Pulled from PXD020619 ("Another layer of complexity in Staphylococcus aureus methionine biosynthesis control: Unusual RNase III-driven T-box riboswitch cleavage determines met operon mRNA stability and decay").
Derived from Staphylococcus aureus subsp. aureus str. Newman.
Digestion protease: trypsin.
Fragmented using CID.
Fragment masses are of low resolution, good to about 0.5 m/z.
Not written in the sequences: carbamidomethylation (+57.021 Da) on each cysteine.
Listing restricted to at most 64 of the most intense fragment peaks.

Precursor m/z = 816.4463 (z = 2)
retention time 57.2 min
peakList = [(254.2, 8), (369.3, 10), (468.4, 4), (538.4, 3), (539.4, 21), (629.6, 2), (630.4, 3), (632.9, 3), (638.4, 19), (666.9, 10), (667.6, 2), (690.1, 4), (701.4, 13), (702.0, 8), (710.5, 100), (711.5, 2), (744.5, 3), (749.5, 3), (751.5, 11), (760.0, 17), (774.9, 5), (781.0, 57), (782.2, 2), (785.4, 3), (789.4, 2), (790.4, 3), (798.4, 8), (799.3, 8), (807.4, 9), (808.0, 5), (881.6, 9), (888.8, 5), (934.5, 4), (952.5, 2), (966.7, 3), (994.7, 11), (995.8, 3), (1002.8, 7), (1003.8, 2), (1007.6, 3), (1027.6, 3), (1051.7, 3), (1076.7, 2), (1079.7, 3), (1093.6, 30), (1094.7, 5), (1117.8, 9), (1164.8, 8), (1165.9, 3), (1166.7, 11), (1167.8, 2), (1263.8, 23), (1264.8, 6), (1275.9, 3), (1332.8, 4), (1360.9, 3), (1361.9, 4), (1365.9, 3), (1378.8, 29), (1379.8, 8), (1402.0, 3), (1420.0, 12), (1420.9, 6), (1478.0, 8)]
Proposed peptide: IVSGGTDNHLVAVDVK[+8.0142], probability 99%
PTMs: a heavy SILAC label on K16
Chemical formula: C64[13C]6H118N18[15N]2O24
Theoretical neutral mass: 1630.8770 Da
Precursor mass error: +0.7 ppm
Share of listed intensity explained: 73%
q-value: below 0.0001
Order not shown by the fragments: G5-T6
Peak annotations: y2 = 254.2, y3 = 369.3, y4 = 468.4, y5 = 539.4, y6 = 638.4, y7 = 751.5, y8 = 888.8, y9 = 1002.8, y10 = 1117.8, y12 = 1275.9, y13 = 1332.8, y13^2+ = 666.9, y14 = 1420.0, y14^2+ = 710.5, y15^2+ = 760.0, b7 = 630.4, b8 = 744.5, b9 = 881.6, b10 = 994.7, b11 = 1093.6, b12 = 1164.8, b13 = 1263.8, b14 = 1378.8, b15 = 1478.0, y14-H2O^2+ = 701.4, b11-NH3 = 1076.7, b14-H2O = 1360.9, b14-NH3 = 1361.9, parent-H2O^2+ = 807.4, b10 isotope = 995.8, y9 isotope = 1003.8, b11 isotope = 1094.7, b12 isotope = 1165.9, b13 isotope = 1264.8, b14 isotope = 1379.8, y14 isotope = 1420.9